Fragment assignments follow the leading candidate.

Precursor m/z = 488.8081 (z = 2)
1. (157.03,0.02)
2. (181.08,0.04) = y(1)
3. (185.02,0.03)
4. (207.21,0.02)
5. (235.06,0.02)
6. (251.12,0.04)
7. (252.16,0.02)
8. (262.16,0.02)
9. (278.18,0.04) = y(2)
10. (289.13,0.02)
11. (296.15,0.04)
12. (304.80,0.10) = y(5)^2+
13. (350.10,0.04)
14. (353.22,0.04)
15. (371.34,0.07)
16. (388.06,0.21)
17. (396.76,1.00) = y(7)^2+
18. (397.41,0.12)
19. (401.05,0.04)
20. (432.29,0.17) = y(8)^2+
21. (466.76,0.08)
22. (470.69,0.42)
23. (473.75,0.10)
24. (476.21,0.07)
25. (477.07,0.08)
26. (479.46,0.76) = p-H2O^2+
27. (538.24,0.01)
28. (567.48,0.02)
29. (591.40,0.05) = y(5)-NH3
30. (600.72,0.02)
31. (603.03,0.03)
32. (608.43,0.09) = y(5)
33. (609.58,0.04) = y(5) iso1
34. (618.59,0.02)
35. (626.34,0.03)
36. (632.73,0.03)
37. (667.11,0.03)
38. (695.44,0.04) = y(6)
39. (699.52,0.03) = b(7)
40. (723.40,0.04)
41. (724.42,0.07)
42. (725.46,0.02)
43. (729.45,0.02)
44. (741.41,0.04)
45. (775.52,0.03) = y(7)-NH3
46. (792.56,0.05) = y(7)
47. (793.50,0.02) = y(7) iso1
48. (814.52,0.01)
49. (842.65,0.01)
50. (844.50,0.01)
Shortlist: {"LAPSPAR[Label:13C(6)]PR[Label:13C(6)]": "99%"}
Modified residues: a heavy SILAC label on R7 and a heavy SILAC label on R9 | Chemical formula: C30[13C]12H73N15O11 | Monoisotopic mass: 975.6017 Da | Matched intensity: 56% | Cleavages seen: 6 of 8 | Source protein: Insulin receptor substrate 4 (IRS4, O14654) | Position in protein: 436-444 | Taxon: Homo sapiens | Neutral mass: 975.602 Da

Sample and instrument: Sample organism: Homo sapiens. Affinity purification of GFP-tagged H/ACA RNP proteins (NAF1, NHP2, GAR1) from inducible HEK293 cells with SILAC labelling against control cells without the tagged protein. The aim is to map the interactome and the assembly intermediates of box H/ACA RNPs. SILAC (light/medium/heavy) GFP-Trap IP, SDS-PAGE, ten gel slices, in-gel trypsin digestion, nanoLC on LTQ Orbitrap Elite, CID in ion trap. Sample conditions: strain: Flp-In T-REx 293; material: cells; time: 3 h induction. Digestion was done with trypsin. MS/MS acquired on LTQ Orbitrap Elite. Fragments were measured at unit resolution, so match them within 0.5 m/z.